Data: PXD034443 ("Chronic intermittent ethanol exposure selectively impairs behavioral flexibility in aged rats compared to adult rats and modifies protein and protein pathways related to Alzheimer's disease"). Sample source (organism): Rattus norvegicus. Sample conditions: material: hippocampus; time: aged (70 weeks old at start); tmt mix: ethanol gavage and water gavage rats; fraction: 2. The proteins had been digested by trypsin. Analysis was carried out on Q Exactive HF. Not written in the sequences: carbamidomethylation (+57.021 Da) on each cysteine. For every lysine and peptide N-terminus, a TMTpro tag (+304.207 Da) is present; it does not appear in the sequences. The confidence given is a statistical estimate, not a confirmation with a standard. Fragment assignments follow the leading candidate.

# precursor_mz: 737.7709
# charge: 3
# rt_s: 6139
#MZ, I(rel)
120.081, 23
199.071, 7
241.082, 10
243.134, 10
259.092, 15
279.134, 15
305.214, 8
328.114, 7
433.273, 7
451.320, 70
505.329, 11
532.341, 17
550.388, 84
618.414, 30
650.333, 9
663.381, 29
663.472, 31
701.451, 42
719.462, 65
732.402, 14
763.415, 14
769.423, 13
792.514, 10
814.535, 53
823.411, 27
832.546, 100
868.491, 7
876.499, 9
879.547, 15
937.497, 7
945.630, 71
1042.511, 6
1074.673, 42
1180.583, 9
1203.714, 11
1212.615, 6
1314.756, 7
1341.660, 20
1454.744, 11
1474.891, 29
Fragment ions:
- 451.320: y1 +K
- 550.388: y2 +V
- 663.472: y3 +I
- 792.514: y4 +E
- 879.547: y5 +S
- 505.329: b2 +SL
- 618.414: b3 +I
- 719.462: b4 +T
- 832.546: b5 +L
- 945.630: b6 +L
- 1074.673: b7 +E
- 1203.714: b8 +E
- 701.451: b4-H2O
- 814.535: b5-H2O
- 1314.756: b9-H2O
- 241.082: int. EE-H2O
- 243.134: int. LE
- 259.092: int. EE
- 305.214: intact tag
Shortlist: {"SLITLLEEESEIVK": "99%"}
Modifications: only the fixed ones
Chemical formula: C87[13C]14H173N17[15N]4O32
Mass error: +0.1 ppm
Intensity explained: 70%
Bonds covered: 12 of 13
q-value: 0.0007
Source protein: RNA helicase (Dhx57, A0A0G2JZH9)
Species: Rattus norvegicus
Measured neutral mass: 2210.291 Da
Cleavage: one end was not made by the enzyme